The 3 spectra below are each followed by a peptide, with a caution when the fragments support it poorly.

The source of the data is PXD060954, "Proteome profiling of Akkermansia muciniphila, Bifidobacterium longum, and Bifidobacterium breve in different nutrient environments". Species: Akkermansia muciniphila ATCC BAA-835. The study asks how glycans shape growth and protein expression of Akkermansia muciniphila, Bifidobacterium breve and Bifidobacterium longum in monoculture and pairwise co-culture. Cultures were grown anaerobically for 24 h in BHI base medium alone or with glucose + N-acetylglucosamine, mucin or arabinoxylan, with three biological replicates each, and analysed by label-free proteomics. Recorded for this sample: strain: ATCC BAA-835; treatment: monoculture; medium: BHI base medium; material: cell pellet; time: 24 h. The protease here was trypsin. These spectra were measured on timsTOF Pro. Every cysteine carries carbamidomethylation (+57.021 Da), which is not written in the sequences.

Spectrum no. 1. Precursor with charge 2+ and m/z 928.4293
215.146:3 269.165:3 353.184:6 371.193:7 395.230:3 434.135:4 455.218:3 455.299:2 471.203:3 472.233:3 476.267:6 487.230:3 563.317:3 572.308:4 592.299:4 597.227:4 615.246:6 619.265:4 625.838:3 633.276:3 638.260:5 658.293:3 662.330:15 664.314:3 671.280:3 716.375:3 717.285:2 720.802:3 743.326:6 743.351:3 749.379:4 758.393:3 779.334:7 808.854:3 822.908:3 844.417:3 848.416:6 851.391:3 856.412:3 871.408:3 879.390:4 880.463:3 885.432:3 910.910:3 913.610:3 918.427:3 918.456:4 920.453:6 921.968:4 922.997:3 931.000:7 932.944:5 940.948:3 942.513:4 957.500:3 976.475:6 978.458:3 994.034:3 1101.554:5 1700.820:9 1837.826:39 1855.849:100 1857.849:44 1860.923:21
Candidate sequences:
1. QLETCFTQWADLSEK: 99%
Mass error: -1.0 ppm; Taxon: Akkermansia muciniphila; Order not shown by the fragments: Q1-E3, C5-F6, A10-D11, L12-K15
Matched peaks: 353.184 [b(3)-H2O]; 371.193 [b(3)]; 455.218 [b(4)-NH3]; 472.233 [b(4)]; 476.267 [y(4)]; 615.246 [b(5)-NH3]; 662.330 [y(6)]; 743.326 [y(12)++]; 779.334 [b(6)]; 848.416 [y(7)]; 976.475 [y(8)]; 1855.849 [p]

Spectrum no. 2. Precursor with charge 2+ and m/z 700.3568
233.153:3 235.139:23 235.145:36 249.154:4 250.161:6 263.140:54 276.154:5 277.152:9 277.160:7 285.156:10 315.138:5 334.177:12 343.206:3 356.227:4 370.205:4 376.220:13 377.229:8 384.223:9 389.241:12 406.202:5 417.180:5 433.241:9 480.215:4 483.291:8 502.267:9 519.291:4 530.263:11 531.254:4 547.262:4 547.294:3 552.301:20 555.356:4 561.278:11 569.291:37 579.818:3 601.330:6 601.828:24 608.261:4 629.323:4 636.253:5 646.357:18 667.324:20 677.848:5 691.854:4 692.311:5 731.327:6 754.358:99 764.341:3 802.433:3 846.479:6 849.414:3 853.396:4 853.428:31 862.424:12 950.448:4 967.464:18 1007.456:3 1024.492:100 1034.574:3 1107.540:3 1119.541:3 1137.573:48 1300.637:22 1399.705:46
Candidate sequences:
1. VYLGNVSDYLEK: 65%
2. VYIGNVSDYLEK: 30%
Matched peaks, assuming the first: 235.145 [a(2)]; 263.140 [b(2)]; 276.154 [y(2)]; 277.152 [int YL]; 285.156 [int LGN]; 334.177 [int YLG]; 376.220 [b(3)]; 384.223 [int LGNV]; 389.241 [y(3)]; 433.241 [b(4)]; 519.291 [a(5)]; 530.263 [b(5)-NH3]; 547.294 [b(5)]; 552.301 [y(4)]; 569.291 [y(10)++]; 629.323 [b(6)-NH3]; 646.357 [b(6)]; 667.324 [y(5)]; 691.854 [p-NH3++]; 754.358 [y(6)]; 853.428 [y(7)]; 950.448 [y(8)-NH3]; 967.464 [y(8)]; 1007.456 [y(9)-NH3]; 1024.492 [y(9)]; 1107.540 [b(10)-NH3]; 1137.573 [y(10)]; 1300.637 [y(11)]; 1399.705 [p]

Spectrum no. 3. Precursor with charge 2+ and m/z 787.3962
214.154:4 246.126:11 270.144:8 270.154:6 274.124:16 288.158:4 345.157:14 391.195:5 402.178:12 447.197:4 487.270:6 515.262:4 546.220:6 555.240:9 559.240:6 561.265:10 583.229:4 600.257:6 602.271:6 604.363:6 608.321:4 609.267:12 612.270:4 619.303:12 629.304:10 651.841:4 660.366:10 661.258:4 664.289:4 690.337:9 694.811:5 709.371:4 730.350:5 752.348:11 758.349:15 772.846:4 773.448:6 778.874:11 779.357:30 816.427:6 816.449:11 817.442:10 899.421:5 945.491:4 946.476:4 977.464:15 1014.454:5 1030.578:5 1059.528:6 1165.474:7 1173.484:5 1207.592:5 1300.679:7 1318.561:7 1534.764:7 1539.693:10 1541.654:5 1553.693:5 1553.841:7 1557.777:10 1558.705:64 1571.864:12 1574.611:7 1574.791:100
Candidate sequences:
1. CIAGLNEPDSGSIIK: 99%
Mass error: -2.5 ppm; Taxon: Akkermansia muciniphila; Order not shown by the fragments: C1-I2, P8-D9, S10-K15
Matched peaks: 246.126 [a(2)]; 274.124 [b(2)]; 345.157 [b(3)]; 402.178 [b(4)]; 487.270 [a(5)]; 515.262 [b(5)]; 604.363 [y(6)]; 612.270 [b(6)-NH3]; 629.304 [b(6)]; 730.350 [a(7)]; 758.349 [b(7)]; 778.874 [p-NH3++]; 816.449 [y(8)]; 945.491 [y(9)]; 1059.528 [y(10)]; 1300.679 [y(13)]